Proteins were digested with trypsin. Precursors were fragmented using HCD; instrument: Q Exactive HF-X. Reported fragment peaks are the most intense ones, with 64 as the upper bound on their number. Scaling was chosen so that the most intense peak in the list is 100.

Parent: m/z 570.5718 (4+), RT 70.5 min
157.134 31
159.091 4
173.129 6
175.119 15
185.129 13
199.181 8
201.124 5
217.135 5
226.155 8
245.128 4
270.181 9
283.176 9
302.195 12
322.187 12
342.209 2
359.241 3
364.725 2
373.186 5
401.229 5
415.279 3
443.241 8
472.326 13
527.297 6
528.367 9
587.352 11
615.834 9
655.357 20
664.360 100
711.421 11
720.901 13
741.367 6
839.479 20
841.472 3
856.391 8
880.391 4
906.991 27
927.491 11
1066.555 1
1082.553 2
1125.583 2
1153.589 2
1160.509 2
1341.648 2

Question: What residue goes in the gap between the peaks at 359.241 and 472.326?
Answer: Between the peaks lies a gap of 113.085, matching leucine or isoleucine (L/I), for which the residue mass is 113.084.

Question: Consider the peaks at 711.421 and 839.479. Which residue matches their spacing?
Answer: Observed difference: 128.058. Matching residue: glutamine (Q). Residue mass: 128.059.

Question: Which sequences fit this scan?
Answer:
1) ALGPKPFQLPFRPQDDLLAR - high

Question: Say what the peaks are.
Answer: 664.36 (y11++), 157.13 (a2+), 906.99 (y15++), 655.36 (y11-H2O++), 839.48 (b8+), 175.12 (y1+), 720.90 (y12++), 185.13 (b2+), 472.33 (y4+), 587.35 (y5+), 711.42 (b7+), 927.49 (y8+), 615.83 (y10++), 283.18 (GPK internal), 443.24 (y11+++), 226.16 (PK internal), 741.37 (PFRPQD internal), 217.14 (PF-CO internal), 373.19 (PFQ internal), 401.23 (PFR internal), 245.13 (PF internal), 359.24 (y3+)

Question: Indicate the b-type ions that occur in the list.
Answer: b2, b7 and b8.

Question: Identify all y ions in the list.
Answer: y1, y3, y4, y5, y8, y10, y11, y12 and y15.